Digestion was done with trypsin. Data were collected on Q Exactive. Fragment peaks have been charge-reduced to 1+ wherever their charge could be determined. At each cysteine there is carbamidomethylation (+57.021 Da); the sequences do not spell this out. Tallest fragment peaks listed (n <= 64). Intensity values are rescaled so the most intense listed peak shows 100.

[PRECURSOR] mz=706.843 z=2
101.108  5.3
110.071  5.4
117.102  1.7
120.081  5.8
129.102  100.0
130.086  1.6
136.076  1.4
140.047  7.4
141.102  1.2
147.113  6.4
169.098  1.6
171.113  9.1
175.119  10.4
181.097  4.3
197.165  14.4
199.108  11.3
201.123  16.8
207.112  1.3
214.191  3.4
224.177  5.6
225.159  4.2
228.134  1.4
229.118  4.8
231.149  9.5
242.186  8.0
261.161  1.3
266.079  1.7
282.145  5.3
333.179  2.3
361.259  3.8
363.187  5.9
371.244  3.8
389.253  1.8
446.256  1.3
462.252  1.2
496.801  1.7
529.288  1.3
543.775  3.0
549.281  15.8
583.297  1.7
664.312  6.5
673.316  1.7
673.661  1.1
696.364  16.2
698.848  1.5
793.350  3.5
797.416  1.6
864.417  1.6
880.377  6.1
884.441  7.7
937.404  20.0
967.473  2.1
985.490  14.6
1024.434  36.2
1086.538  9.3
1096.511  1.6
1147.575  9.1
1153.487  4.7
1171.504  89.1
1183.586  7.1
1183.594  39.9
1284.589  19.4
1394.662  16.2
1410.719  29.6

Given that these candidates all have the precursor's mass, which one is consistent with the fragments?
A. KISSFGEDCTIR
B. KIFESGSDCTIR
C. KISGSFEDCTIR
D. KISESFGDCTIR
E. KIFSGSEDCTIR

Answer: E

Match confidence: near certain
Peak identities: 101.11 is a1, 120.08 is Imm-F, 175.12 is y1, 214.19 is a2, 224.18 is b2-H2O, 225.16 is b2-NH3, 242.19 is b2, 361.26 is a3, 371.24 is b3-H2O, 389.25 is b3, 549.28 is y4, 664.31 is y5, 793.35 is y6, 864.42 is b8, 880.38 is y7, 937.40 is y8, 1024.43 is b9, 1153.49 is y10-H2O, 1171.50 is y10, 1284.59 is y11